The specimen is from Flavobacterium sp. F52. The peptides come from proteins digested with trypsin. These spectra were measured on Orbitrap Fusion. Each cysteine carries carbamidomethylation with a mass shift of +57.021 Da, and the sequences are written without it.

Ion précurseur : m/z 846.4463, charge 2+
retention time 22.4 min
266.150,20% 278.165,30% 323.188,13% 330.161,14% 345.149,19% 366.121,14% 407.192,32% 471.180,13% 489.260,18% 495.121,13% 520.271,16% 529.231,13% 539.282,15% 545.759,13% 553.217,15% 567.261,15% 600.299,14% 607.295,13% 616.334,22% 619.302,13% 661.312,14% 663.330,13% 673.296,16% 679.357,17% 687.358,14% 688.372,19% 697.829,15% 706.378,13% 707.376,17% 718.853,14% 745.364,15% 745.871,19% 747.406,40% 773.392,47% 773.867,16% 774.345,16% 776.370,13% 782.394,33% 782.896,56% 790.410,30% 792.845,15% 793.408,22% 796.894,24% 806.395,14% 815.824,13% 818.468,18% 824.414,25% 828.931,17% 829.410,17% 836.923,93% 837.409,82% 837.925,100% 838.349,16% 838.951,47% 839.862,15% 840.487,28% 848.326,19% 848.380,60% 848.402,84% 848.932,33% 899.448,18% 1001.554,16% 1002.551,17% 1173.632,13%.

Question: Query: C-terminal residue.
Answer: Lysine (K).

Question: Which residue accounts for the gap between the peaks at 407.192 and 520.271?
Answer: Gap of 113.079 observed, consistent with residue mass 113.084 for leucine or isoleucine (L/I).

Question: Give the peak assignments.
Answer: parent-NH3++ (837.93), y14++ iso1 (782.90), b14++ (773.39), y14++ (782.39), y3 (407.19), b5 (616.33), y6-H2O (688.37), y4 (520.27), y14-NH3++ (773.87), b6 (687.36), y6 (706.38)

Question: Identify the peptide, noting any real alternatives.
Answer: KKEETAEAVSVIEMK
Reliability: high

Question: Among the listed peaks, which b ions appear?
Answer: b5, b6 and b14.

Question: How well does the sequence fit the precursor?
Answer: The m/z should be 846.4478 in theory, so the error is -1.8 ppm.